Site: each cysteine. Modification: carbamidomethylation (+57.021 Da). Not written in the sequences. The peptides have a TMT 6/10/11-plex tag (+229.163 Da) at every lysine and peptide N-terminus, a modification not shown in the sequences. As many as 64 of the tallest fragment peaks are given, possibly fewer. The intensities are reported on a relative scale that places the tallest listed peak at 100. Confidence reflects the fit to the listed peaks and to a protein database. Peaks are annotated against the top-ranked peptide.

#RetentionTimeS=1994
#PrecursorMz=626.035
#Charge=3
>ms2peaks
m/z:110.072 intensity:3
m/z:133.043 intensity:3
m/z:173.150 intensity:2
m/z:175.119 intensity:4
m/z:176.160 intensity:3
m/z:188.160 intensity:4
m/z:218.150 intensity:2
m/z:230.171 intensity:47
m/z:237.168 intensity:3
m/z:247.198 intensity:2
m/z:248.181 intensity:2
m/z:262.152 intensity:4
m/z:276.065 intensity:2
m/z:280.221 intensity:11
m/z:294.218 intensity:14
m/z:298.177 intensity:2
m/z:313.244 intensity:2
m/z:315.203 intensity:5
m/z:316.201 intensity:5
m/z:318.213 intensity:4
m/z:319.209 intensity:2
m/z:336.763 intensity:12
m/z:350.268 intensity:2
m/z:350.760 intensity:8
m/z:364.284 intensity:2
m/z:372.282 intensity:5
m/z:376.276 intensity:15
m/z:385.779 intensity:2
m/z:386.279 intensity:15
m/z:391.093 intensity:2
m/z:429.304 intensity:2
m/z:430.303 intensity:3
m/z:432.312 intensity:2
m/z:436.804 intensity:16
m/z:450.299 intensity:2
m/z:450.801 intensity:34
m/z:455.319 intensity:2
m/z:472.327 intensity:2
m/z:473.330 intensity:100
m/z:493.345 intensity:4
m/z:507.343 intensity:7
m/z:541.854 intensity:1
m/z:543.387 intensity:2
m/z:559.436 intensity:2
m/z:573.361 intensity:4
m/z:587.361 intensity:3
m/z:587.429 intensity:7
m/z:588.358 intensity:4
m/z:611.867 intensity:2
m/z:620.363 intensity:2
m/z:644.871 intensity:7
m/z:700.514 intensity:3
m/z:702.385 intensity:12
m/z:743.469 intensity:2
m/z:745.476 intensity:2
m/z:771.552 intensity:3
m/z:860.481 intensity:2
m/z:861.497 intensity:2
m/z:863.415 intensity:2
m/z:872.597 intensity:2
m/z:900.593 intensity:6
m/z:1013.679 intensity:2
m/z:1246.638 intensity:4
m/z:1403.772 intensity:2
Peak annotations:
y1 +K 376.28
y2 +P 473.33
y2++ 237.17
y3 +D 588.36
y5 +CD 863.42
b1 +K 587.43
b1++ 294.22
b2 +I 700.51
b2++ 350.76
b3 +A 771.55
b3++ 386.28
b4 +E 900.59
b4++ 450.80
b5 +L 1013.68
b5++ 507.34
b6++ +C 587.36
b7++ +D 644.87
b8 +D 1403.77
b8++ 702.39
y2-H2O 455.32
a1 559.44
a4 872.60
prec-NH3+++ 620.36
internal-CD 276.07
internal-CDD 391.09
imm(C(cam)) 133.04
tag ion 230.17
Candidate: KIAELCDDPK
Reliability: 99%
Modified residues: only the fixed ones
Matched intensity: 70%
Bond coverage: 9 of 9
Protein match: Vinculin (Vcl, Q64727)
Residues: 417-426
Organism: Mus musculus
Order not shown by the fragments: none

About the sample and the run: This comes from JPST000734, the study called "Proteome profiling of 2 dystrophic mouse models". The sample was obtained from Mus musculus. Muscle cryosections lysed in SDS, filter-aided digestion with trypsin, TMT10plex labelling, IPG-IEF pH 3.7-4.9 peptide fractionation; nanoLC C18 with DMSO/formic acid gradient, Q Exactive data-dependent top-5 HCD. Experimental condition: strain: C57BL/6 background; material: tibialis anterior muscle; health: mixed: healthy and Duchenne muscular dystrophy models; time: 80 weeks of age; multiplexed genotypes: wild type, mdx, mdx52 (3 mice each); fraction: IEF fraction 61. The digest was prepared with trypsin. Acquisition details: instrument Q Exactive, fragmentation HCD.